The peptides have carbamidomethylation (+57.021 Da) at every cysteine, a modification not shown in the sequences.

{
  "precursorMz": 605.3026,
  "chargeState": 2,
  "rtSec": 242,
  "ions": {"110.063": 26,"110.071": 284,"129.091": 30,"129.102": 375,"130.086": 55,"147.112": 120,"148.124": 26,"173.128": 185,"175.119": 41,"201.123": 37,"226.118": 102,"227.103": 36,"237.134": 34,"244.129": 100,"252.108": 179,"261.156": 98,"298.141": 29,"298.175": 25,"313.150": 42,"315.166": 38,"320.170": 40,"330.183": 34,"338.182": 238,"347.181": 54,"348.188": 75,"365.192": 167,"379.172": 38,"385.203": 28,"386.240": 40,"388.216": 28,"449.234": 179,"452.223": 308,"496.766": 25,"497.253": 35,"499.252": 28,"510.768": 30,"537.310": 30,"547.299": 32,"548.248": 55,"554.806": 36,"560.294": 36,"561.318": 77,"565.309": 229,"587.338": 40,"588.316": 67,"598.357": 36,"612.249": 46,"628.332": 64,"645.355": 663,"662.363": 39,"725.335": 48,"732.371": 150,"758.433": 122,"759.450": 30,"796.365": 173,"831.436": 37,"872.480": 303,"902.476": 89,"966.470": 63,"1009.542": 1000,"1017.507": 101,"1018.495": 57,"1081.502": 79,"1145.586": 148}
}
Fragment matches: 147.112 y1, 365.192 y3, 452.223 y4, 612.249 y5, 725.335 y6, 796.365 y7, 966.470 y9, 1081.502 y10, 244.129 b2, 315.166 b3, 598.357 b6, 129.102 y1-H2O, 130.086 y1-NH3, 201.123 y2-NH3, 548.248 y5-CH4SO, 732.371 y7-CH4SO, 831.436 y8-CH4SO, 902.476 y9-CH4SO, 1017.507 y10-CH4SO, 226.118 b2-H2O, 227.103 b2-NH3, 298.141 b3-NH3
Best candidate: KDAVALCSM[Oxidation]AK - confident, 99%
Modified residues: oxidation on M9 | Formula: C49H88N14O17S2 | Calculated monoisotopic mass: 1208.5893 Da | Precursor mass error: +1.1 ppm | Share of listed intensity explained: 32% | Cleavages seen: 9 of 10
Probably mixed in: TVHNIPVTSNK, charge 2, m/z 605.33; its peaks: 261.156 y2, 338.182 b3, 348.188 y3, 449.234 y4, 565.309 b5, 645.355 y6, 662.363 b6, 872.480 y8, 1009.542 y9

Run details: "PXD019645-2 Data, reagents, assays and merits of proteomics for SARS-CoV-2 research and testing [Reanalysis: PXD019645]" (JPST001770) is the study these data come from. Enzyme used for proteolysis: trypsin. The experiment used Orbitrap Fusion Lumos as its mass spectrometer.